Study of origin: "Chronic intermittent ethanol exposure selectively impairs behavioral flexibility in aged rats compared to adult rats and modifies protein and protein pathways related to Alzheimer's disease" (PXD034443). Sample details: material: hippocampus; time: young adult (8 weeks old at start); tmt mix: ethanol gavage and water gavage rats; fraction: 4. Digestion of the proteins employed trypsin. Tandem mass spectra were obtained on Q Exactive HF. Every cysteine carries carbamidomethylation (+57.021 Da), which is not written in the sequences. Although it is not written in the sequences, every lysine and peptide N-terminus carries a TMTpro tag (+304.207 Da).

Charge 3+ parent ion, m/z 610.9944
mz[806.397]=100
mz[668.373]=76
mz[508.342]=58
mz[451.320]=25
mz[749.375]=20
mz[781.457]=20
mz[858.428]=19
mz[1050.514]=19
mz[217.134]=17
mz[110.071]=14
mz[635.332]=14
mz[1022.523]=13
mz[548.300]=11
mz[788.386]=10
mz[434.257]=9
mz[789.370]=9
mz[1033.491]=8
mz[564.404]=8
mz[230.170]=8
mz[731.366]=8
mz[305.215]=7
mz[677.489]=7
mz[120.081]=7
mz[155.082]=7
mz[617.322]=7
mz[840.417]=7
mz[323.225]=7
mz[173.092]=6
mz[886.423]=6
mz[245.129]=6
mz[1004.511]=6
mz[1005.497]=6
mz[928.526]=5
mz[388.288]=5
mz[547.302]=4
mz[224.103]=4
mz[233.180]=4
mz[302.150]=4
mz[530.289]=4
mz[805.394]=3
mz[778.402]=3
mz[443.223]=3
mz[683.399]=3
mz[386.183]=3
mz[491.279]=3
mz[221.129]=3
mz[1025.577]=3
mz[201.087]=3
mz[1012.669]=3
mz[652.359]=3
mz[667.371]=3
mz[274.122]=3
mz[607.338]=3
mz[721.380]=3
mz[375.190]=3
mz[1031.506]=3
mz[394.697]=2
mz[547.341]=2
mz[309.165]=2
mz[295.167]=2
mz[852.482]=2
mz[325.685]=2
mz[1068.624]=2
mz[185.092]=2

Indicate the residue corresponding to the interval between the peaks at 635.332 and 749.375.
The spacing of 114.043 matches asparagine (N), whose residue mass is 114.043.

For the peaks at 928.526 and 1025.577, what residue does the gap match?
Spacing 97.051 -> proline (P), residue mass 97.053.

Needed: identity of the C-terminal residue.
Lysine, symbol K.

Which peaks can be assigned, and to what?
- 120.08: F immonium
- 155.08: GP internal
- 217.13: PF-CO internal
- 245.13: PF internal
- 274.12: LC internal
- 302.15: GPF internal
- 305.22: whole tag
- 434.26: b1+
- 451.32: y1+
- 491.28: b2+
- 508.34: y2+
- 530.29: b3-H2O+
- 548.30: b3+
- 607.34: a4+
- 617.32: b4-H2O+
- 635.33: b4+
- 668.37: y3+
- 721.38: a5+
- 731.37: b5-H2O+
- 749.38: b5+
- 778.40: a6+
- 781.46: y4+
- 788.39: b6-H2O+
- 789.37: b6-NH3+
- 806.40: b6+
- 886.42: b7-NH3+
- 928.53: y5+
- 1022.52: a8+
- 1025.58: y6+
- 1033.49: b8-NH3+
- 1050.51: b8+

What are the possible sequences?
EGGSNGPFLCGK - confident, 99%